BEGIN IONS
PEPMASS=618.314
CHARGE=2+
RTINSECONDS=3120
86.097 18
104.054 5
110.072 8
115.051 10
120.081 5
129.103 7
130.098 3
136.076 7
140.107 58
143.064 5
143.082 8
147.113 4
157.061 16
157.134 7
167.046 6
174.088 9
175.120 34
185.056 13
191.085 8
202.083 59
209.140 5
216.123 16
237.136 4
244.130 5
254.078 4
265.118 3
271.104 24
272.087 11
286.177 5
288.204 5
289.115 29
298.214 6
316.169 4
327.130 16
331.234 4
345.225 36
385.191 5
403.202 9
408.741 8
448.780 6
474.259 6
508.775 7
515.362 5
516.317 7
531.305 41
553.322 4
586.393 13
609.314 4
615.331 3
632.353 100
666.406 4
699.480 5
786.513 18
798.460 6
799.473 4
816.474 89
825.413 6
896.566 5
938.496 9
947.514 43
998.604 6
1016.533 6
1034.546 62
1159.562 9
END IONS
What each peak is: y1 +R (175.120), y2 +L (288.204), y3 +G (345.225), y4 +W (531.305), y5 +T (632.353), y6 +K[Propionyl] (816.474), y6²⁺ (408.741), y7 +M (947.514), y7²⁺ (474.259), y8 +S (1034.546), b2 +SN (202.083), b3 +S (289.115), y5-NH3 (615.331), y6-H2O (798.460), y8-H2O (1016.533), y8-H2O²⁺ (508.775), b2-NH3 (185.056), b3-H2O (271.104), b3-NH3 (272.087), a2 (174.088), parent-H2O²⁺ (609.314), int(K[Propionyl]T) (286.177), int(MK[Propionyl]) (316.169), int(SMK[Propionyl]-H2O) (385.191), int(SMK[Propionyl]) (403.202), L/I immonium (86.097), M immonium (104.054)
Leading candidate: SNSMK[Propionyl]TWGLR, probable
Elemental formula: C53H86N16O16S | Calculated mass: 1234.6128 Da | Bonds covered: 8 of 9 | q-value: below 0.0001 | From protein: Transmembrane protein 43 (TMEM43, Q9BTV4) | Precursor neutral mass: 1234.613 Da

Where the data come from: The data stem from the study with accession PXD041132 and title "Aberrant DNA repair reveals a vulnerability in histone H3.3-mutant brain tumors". The material is from Homo sapiens. The peptides come from proteins digested with trypsin. Mass spectrometer: Q Exactive HF. Fragmentation method: HCD.